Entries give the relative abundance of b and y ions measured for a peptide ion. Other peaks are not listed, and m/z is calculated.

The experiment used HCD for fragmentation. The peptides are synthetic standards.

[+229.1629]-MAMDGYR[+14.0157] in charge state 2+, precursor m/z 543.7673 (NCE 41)
[189.1346,1.000] [y1]
[352.1979,0.070] [y2]
[361.2107,0.240] [b1]
[409.2194,0.760] [y3]
[432.2478,0.240] [b2]
[524.2463,0.050] [y4]
[563.2883,0.100] [b3]
[655.2868,0.030] [y5]
[678.3152,0.330] [b4]
[726.3239,0.090] [y6]
[735.3367,0.260] [b5]
[898.4000,0.020] [b6]

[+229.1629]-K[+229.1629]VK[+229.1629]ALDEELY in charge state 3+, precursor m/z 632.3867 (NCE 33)
[182.0812,0.488] [y1]
[294.2177,0.049] [b1 2+]
[295.1652,0.220] [y2]
[343.7519,0.024] [b2 2+]
[522.3809,0.073] [b3 2+]
[557.8994,0.073] [b4 2+]
[614.4414,0.073] [b5 2+]
[671.9549,0.317] [b6 2+]
[736.4762,0.220] [b7 2+]
[800.9975,1.000] [b8 2+]
[857.5396,0.195] [b9 2+]

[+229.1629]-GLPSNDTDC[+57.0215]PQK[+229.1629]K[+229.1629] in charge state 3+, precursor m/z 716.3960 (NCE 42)
[287.1917,0.830] [b1]
[367.2704,0.060] [y2 2+]
[376.2757,0.360] [y1]
[400.2757,1.000] [b2]
[479.8261,0.330] [y4 2+]
[559.8414,0.530] [y5 2+]
[584.3605,0.090] [b4]
[667.8788,0.190] [y7 2+]
[698.4034,0.120] [b5]
[733.5336,0.080] [y2]
[782.4137,0.060] [y9 2+]
[813.4304,0.230] [b6]
[825.9297,0.040] [y10 2+]
[874.4561,0.200] [y11 2+]
[886.4561,0.040] [b12 2+]
[914.4781,0.040] [b7]
[958.6450,0.200] [y4]
[1029.5050,0.230] [b8]
[1118.6757,0.070] [y5]
[1189.5356,0.040] [b9]

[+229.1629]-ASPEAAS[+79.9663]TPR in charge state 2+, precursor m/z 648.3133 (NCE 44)
[175.1190,0.760] [y1]
[272.1717,0.460] [y2]
[301.2073,0.800] [b1]
[373.2194,0.100] [y3]
[388.2393,0.890] [b2]
[614.3347,1.000] [b4]
[685.3718,0.590] [b5]
[756.4089,0.170] [b6]